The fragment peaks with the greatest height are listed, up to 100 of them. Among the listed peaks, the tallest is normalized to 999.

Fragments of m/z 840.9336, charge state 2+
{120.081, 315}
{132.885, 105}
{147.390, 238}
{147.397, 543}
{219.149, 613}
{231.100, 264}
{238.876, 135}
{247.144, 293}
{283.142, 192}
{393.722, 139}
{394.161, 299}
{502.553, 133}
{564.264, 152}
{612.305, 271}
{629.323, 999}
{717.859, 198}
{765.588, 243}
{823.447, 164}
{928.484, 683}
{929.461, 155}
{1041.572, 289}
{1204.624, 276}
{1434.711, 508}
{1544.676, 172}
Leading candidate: FVTEYLGNKPGDVNK - 90%
Chemical formula: C76H117N19O24 | Monoisotopic mass: 1679.8519 Da | Mass error: +0.5 ppm | Share of listed intensity explained: 64% | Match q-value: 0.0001 | Measured neutral mass: 1679.853 Da | Residues the ladder does not order: F1-V2, T3-E4, G7-K9, P10-K15
Fragment ions: 629.323: y6, 928.484: y9, 219.149: a2, 1434.711: y13, 120.081: Imm-F, 394.161: int(TEY), 247.144: b2, 1041.572: y10, 1204.624: y11, 612.305: y6-NH3, 717.859: y13²⁺

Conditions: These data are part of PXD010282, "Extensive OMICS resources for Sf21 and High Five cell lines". Species in the dataset: Spodoptera frugiperda and Trichoplusia ni. The sample: strain: High Five; material: cells; extract: tryptic peptides, high pH reversed-phase prefractionated; method: MaxQuant Andromeda peak list, HCD FTMS. The peptides come from proteins digested with trypsin. Multiply charged fragments may be listed at their singly charged m/z, since the data were charge-deconvoluted.